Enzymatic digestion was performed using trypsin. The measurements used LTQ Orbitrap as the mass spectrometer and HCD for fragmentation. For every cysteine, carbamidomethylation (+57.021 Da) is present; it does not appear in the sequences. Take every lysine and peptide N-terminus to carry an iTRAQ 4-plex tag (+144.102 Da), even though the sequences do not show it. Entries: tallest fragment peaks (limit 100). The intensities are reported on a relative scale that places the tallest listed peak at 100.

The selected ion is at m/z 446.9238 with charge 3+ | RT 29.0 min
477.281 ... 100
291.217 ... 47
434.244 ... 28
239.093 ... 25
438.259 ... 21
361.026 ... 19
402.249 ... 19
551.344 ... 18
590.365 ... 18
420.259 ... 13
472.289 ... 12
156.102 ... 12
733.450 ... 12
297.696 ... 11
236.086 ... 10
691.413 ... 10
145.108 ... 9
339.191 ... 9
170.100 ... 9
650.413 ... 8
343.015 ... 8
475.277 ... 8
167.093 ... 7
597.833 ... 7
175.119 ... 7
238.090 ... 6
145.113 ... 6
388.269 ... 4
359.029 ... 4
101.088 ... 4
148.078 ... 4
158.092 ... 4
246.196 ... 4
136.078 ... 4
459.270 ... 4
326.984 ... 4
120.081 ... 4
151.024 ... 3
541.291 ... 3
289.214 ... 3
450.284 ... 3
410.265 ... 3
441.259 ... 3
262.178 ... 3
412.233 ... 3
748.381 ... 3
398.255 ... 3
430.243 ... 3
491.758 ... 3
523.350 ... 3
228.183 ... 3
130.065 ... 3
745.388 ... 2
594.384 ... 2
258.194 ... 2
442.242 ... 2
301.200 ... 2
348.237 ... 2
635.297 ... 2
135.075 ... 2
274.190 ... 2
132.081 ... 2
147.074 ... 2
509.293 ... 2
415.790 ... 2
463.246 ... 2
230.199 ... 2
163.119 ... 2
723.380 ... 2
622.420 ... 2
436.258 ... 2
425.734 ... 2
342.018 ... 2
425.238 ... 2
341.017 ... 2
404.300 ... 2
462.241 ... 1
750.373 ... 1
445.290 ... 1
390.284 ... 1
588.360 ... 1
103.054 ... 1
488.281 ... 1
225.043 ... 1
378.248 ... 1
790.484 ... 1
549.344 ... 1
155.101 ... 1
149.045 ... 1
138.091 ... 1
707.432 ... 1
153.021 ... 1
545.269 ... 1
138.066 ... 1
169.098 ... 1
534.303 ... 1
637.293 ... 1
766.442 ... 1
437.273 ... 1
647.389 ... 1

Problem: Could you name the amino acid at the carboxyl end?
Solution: Arginine, written R.

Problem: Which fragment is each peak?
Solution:
175.12	y1 +R
594.38	y3 +KF
297.70	y3 2+
434.24	y6 2+ +TGD
491.76	y7 2+ +D
541.29	y8 2+ +V
258.19	b1 +L
472.29	b3 +VD
745.39	b6 +TGD
509.29	b7 2+ +K
158.09	y1-NH3
425.24	y6-H2O 2+
425.73	y6-NH3 2+
230.20	a1
120.08	Imm-F
145.11	cleaved tag

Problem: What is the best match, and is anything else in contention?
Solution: LVDTGDKFR, probability 99%

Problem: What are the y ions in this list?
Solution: y1, y3, y6, y7 and y8.

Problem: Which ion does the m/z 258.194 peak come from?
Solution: m/z 258.194 is identified as b1, representing the first residue (L), charge 1+.